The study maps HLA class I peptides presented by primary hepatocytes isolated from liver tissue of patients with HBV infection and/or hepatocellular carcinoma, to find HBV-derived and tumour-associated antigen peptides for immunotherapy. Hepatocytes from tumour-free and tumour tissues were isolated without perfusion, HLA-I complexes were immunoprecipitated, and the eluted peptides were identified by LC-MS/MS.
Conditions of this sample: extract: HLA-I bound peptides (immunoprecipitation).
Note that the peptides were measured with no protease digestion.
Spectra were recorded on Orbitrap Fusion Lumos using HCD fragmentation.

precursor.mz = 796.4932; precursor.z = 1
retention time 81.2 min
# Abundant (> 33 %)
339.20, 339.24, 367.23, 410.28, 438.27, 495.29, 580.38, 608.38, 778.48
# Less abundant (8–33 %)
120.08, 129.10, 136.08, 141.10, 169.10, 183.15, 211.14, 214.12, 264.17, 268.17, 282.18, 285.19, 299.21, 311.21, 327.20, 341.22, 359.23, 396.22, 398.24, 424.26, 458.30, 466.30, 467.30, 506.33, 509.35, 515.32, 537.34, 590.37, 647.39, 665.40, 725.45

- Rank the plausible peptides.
  APLGVGLGL (0.99)

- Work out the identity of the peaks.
  359.23,y4
458.30,y5
515.32,y6
725.45,y8
169.10,b2
282.18,b3
339.20,b4
438.27,b5
495.29,b6
608.38,b7
665.40,b8
341.22,y4-H2O
590.37,b7-H2O
647.39,b8-H2O
141.10,a2
311.21,a4
410.28,a5
467.30,a6
580.38,a7
778.48,precursor-H2O
183.15,int. PL-CO
211.14,int. PL
214.12,int. GVG
268.17,int. PLG
327.20,int. LGVG
367.23,int. PLGV
424.26,int. PLGVG
537.34,int. PLGVGL

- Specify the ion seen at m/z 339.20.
  The annotation at m/z 339.20 is b4, which stands for the first 4 residues (APLG), charge 1+.

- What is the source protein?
  Growth hormone-inducible transmembrane protein (GHITM, Q9H3K2), residues 246 to 254.

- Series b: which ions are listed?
  b2, b3, b4, b5, b6, b7 and b8.